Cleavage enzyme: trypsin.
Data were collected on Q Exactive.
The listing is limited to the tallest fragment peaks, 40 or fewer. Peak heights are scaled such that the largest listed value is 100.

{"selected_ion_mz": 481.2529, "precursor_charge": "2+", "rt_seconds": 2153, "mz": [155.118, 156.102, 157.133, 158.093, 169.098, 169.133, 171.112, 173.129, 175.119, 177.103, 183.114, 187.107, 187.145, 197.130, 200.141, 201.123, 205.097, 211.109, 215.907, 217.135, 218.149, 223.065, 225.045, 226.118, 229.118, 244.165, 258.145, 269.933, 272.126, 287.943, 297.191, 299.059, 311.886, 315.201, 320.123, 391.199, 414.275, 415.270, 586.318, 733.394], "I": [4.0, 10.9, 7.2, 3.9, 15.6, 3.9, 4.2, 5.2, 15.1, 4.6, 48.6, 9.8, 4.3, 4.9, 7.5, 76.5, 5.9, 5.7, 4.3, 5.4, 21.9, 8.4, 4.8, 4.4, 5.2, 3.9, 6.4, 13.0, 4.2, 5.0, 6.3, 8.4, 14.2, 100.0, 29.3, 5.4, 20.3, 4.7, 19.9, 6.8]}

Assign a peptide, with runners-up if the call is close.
{"EVFGDVPAK": 0.99}

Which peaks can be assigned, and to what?
315.201 y3
201.123 a2
320.123 int. FGD
218.149 y2
414.275 y4
586.318 y6
169.098 int. PA
200.141 y2-H2O
733.394 y7
297.191 y3-H2O
205.097 int. FG
211.109 b2-H2O
229.118 b2
197.130 int. VP
177.103 int. FG-CO
272.126 int. GDV
169.133 int. VP-CO

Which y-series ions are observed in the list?
y2, y3, y4, y6 and y7.